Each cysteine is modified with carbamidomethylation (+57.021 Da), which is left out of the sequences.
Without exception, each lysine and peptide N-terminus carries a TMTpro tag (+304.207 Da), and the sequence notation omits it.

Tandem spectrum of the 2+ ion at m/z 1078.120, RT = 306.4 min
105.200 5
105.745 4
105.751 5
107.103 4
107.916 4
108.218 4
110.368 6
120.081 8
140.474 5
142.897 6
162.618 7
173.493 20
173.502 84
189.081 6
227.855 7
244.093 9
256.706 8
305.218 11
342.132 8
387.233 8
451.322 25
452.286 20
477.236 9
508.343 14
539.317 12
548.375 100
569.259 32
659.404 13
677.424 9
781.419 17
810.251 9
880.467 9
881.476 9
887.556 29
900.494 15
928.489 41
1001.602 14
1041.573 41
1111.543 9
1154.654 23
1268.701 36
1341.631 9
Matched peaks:
451.322,y(1)
548.375,y(2)
677.424,y(3)
887.556,y(5)
1001.602,y(6)
452.286,b(1)
539.317,b(2)
781.419,b(5)
928.489,b(6)
1041.573,b(7)
1154.654,b(8)
1268.701,b(9)
659.404,y(3)-H2O
900.494,a(6)
120.081,immonium F
305.218,whole tag
Best match: FSAGNFLINPLEPK
Certainty: 0.90
Not ruled out: nothing close
Modifications: only the fixed ones | Calculated mass: 2154.2334 Da | Intensity explained: 58% | Bonds covered: 10 of 13 | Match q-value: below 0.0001 | Protein's organism: Mus musculus | Measured neutral mass: 2154.225 Da

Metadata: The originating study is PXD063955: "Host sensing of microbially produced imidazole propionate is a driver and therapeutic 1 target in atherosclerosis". The sample was taken from Mus musculus. Protease used: trypsin. Data were collected with HCD fragmentation on Orbitrap Fusion.